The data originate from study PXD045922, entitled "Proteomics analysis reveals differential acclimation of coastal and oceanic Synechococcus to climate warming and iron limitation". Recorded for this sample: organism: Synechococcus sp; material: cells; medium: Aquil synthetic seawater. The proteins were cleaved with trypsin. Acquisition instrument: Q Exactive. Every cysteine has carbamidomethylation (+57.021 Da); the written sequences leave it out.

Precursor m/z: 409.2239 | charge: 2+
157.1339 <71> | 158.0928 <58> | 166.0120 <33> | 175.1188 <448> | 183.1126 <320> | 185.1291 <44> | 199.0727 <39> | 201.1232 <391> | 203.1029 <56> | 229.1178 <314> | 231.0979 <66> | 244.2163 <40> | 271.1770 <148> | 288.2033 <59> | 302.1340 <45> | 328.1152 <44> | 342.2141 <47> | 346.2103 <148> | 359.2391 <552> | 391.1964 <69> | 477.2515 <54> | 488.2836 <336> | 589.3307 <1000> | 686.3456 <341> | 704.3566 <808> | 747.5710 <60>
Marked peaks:
- 175.1188: y_1 +R
- 288.2033: y_2 +I
- 359.2391: y_3 +A
- 488.2836: y_4 +E
- 589.3307: y_5 +T
- 704.3566: y_6 +D
- 229.1178: b_2 +LD
- 158.0928: y_1-NH3
- 271.1770: y_2-NH3
- 342.2141: y_3-NH3
- 686.3456: y_6-H2O
- 201.1232: a_2
- 157.1339: AI-CO internal
- 185.1291: AI internal
- 203.1029: TE-CO internal
- 231.0979: TE internal
- 302.1340: TEA internal
Interpretation: LDTEAIR
Posterior probability: 99%
Chemical formula: C34H60N10O13 | Monoisotopic mass: 816.4341 Da | Precursor error: -1.1 ppm | Explained intensity: 86% | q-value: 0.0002 | Measured neutral mass: 816.433 Da | Order not shown by the fragments: none